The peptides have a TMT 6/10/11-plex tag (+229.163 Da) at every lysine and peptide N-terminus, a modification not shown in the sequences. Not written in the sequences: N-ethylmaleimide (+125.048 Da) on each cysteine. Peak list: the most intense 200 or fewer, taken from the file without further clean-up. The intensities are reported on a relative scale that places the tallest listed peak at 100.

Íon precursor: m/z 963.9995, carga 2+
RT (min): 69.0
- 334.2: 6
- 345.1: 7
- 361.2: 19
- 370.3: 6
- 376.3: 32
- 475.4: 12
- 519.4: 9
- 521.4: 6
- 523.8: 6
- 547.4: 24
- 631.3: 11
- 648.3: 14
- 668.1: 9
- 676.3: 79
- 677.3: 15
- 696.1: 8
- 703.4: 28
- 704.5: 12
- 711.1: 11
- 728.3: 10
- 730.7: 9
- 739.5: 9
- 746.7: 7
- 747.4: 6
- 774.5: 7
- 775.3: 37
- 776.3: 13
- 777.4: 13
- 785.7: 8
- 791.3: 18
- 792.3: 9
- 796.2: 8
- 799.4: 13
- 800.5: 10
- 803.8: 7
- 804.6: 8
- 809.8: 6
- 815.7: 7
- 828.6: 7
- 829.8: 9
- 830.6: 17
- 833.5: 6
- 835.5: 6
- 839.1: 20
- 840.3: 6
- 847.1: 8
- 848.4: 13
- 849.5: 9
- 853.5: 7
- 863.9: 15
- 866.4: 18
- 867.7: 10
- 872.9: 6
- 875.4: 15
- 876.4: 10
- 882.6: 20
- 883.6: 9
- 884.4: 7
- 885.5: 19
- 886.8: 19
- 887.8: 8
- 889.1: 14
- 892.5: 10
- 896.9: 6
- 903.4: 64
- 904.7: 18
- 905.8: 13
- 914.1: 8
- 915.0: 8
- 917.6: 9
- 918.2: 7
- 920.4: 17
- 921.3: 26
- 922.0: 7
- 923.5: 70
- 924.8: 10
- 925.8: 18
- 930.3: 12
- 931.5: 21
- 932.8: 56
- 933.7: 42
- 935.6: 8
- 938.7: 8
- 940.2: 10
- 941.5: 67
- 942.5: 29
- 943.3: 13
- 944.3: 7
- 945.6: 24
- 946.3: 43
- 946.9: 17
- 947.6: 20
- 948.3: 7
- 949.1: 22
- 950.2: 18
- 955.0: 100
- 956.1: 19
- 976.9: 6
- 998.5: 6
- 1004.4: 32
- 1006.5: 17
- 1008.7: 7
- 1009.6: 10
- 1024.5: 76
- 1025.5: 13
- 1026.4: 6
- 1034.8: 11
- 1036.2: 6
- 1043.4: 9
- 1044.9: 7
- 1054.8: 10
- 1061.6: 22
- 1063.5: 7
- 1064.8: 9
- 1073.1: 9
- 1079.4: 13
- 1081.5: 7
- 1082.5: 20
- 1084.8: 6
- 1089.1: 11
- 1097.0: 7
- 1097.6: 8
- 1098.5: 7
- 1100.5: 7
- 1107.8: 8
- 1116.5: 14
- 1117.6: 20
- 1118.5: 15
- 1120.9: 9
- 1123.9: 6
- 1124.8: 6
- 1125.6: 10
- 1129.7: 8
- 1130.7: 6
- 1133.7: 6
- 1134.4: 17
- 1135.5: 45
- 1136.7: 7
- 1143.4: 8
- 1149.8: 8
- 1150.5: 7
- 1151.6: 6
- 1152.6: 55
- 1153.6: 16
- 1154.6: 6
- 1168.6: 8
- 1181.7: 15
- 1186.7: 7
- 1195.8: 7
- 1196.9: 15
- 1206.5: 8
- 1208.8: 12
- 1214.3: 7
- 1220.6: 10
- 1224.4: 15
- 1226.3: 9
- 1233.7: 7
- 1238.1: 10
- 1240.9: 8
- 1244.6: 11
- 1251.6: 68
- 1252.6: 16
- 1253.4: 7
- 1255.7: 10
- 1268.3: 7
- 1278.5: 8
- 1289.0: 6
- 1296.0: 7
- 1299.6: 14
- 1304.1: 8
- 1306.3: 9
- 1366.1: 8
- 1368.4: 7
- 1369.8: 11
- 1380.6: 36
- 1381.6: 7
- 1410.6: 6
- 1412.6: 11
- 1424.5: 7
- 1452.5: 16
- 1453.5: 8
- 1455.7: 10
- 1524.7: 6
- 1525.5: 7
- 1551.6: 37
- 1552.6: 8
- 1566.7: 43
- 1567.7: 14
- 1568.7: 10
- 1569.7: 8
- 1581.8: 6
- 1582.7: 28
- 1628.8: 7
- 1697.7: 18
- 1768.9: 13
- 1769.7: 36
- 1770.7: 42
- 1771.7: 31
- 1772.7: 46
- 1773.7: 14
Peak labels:
b1 361.2
y1 376.3
y2 475.4
b2 547.4
a3 648.3
b3 676.3
b3 isotope 677.3
y3 703.4
y3 isotope 704.5
a4 747.4
b4 775.3
b4 isotope 776.3
y4-H2O 848.4
y4-H2O isotope 849.5
y4 866.4
b5-H2O 885.5
b5 903.4
y5 923.5
precursor-H2O^2 955.0
b6 1004.4
y6-H2O 1006.5
y6 1024.5
y6 isotope 1025.5
b7-H2O 1043.4
y7-NH3 1135.5
y7-NH3 isotope 1136.7
y7 1152.6
y7 isotope 1153.6
b8-H2O 1206.5
y8-H2O 1233.7
y8 1251.6
y8 isotope 1252.6
y9 1380.6
y9 isotope 1381.6
b9 1452.5
b9 isotope 1453.5
b10 1551.6
b10 isotope 1552.6
y10 1566.7
y10 isotope 1567.7
Proposed peptide: MWEVQTGYCVK [99%]
Formula: C82[13C]8H137N17[15N]2O23S2 | Calculated monoisotopic mass: 1925.9785 Da | Explained intensity: 36% | Cleavages seen: 10 of 10 | Protein: Platelet-activating factor acetylhydrolase IB subunit beta (Pafah1b1, P63005) | Position in protein: 218-228 | Order not fixed by the main ion series: none

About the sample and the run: In terms of species, the sample is from Mus musculus. Proteolysis: trypsin. Mass spectrometer: LTQ Orbitrap Velos. Fragmentation method: CID. Fragment tolerance: 0.5 m/z.